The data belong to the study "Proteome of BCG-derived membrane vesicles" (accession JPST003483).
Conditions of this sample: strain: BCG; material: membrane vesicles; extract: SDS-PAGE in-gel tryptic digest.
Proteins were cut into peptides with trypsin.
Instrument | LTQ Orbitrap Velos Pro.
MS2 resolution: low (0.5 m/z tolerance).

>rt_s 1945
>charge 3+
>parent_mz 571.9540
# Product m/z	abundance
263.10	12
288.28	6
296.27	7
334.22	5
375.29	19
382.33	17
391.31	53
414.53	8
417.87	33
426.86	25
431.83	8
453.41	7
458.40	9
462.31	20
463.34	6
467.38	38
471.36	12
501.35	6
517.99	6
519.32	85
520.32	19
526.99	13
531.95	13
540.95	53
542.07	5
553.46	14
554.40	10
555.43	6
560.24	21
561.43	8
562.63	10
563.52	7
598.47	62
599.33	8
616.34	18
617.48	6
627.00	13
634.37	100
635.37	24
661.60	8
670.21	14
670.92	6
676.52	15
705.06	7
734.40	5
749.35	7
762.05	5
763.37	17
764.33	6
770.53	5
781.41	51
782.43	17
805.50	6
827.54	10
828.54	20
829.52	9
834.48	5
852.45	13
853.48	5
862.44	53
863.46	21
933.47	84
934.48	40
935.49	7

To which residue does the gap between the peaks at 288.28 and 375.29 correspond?
A difference of 87.01 is observed; it matches serine (S), residue mass 87.03.

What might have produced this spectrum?
KSVFDDGLAFDGSSIR (99%)

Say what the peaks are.
y6	634.37
y5	519.32
b9	933.47
b11^2	598.47
b10^2	540.95
b8	862.44
y7^2	391.31
y7	781.41
b9 isotope	934.48
b9^2	467.38
y8^2	426.86
y6 isotope	635.37
b8 isotope	863.46
y4 or b4	462.31
y5 isotope	520.32
y3	375.29
y6-18	616.34
y7-18	763.37
y7 isotope	782.43
b13^2	670.21
y12^2 or b12^2	627.00
y8	852.45
b10-18^2	531.95
b9-18^2	458.40
b8^2	431.83
b7	749.35
y6-18 isotope	617.48
y2	288.28
y5-18	501.35
y7-18 isotope	764.33
y8 isotope	853.48
b15^2	770.53

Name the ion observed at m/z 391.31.
Peak m/z 391.31 -> y7^2: the last 7 residues (FDGSSIR), charge 2+.